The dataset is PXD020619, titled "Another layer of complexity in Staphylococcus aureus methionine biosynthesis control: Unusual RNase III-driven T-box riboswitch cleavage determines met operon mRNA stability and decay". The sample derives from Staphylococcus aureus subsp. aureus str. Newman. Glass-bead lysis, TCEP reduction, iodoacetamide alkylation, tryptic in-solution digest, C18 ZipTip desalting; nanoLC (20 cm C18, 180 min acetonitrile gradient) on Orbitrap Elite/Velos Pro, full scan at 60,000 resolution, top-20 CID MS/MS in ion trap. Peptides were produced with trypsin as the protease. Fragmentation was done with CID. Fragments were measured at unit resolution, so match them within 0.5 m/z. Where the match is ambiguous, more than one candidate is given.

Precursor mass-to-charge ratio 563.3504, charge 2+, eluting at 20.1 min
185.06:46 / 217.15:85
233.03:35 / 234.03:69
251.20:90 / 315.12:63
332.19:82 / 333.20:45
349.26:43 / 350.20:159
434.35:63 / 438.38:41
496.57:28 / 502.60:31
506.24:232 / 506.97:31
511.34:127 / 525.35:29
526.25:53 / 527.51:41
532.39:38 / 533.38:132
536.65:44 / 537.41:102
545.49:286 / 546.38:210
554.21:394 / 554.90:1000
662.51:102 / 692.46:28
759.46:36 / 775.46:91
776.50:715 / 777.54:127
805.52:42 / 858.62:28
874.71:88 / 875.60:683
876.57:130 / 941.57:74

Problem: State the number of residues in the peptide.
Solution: 9 residues in total.

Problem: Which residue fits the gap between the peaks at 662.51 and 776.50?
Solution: Delta = 113.99; match: asparagine (N) (residue mass 114.04).

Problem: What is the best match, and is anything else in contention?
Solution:
1. NK(+8.01)VNEVIK(+8.01)R(+10.01): almost certain, 99%

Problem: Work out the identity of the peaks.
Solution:
185.06  y1
234.03  b2-NH3
251.20  b2
332.19  b3-H2O
350.20  b3
434.35  y3
438.38  y7++
506.24  y8++
533.38  y4
554.21  precursor-H2O++
662.51  y5
692.46  b6
759.46  y6-NH3
776.50  y6
777.54  y6 isotope
805.52  b7
858.62  y7-NH3
875.60  y7
876.57  y7 isotope
941.57  b8